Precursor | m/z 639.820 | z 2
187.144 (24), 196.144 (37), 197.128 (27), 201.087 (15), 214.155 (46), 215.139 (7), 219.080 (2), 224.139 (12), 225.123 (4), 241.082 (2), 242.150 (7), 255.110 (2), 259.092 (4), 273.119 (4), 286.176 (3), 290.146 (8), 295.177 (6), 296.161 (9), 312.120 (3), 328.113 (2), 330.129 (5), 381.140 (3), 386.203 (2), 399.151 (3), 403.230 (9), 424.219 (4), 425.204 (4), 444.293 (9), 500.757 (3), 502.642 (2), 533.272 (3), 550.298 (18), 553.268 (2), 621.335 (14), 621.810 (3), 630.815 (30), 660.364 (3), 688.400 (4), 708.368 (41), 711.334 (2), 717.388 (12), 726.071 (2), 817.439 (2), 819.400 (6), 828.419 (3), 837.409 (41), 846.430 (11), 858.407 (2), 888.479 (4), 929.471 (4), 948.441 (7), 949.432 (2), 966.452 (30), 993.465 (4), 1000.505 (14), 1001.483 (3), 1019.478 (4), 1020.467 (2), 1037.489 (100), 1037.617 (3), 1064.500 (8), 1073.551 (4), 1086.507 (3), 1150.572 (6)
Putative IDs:
1. QIAEESAFIDR, firm
PTMs: none; Theoretical neutral mass: 1277.6252 Da; Explained intensity: 68%; Bonds covered: 9 of 10; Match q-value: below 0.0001; From protein: Magnesium chelatase, subunit I, putative (CT0063, Q8KGA5); Position in protein: 13-23; Taxon: Chlorobaculum tepidum; Precursor neutral mass: 1277.625 Da; Order not fixed by the main ion series: D10-R11
Annotated peaks: y2+ +DR = 290.146, y3+ +I = 403.230, y4+ +F = 550.298, y5+ +A = 621.335, y6+ +S = 708.368, y7+ +E = 837.409, y8+ +E = 966.452, y9+ +A = 1037.489, y10+ +I = 1150.572, b2+ +QI = 242.150, y2-NH3+ = 273.119, y3-NH3+ = 386.203, y4-NH3+ = 533.272, y7-H2O+ = 819.400, y8-H2O+ = 948.441, y8-NH3+ = 949.432, y9-H2O+ = 1019.478, y9-NH3+ = 1020.467, b2-H2O+ = 224.139, b2-NH3+ = 225.123, b3-H2O+ = 295.177, b3-NH3+ = 296.161, b4-H2O+ = 424.219, b4-NH3+ = 425.204, b7-H2O+ = 711.334, b8-H2O+ = 858.407, b10-H2O+ = 1086.507, a2+ = 214.155, precursor-H2O++ = 630.815, int. AE = 201.087, int. EE-H2O = 241.082, int. EE = 259.092, int. AEE-H2O = 312.120, int. AEE = 330.129
Probably co-isolated: TIAM[Oxidation]EGTDGLVR, 2+, precursor 639.82. Ions: b2+ = 215.139, b3+ = 286.176, y4+ = 444.293, y6+ = 660.364, y7+ = 717.388, y8+ = 846.430, y9+ = 993.465, y10+ = 1064.500

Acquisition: The sample was obtained from Chlorobaculum tepidum TLS. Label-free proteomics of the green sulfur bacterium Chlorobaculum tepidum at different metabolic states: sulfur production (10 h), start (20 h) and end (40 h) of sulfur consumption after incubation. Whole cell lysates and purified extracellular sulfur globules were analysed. Sample details: material: whole cell lysate; time: 40 hours post incubation. Protein digestion was performed with trypsin. Fragmentation mode: HCD.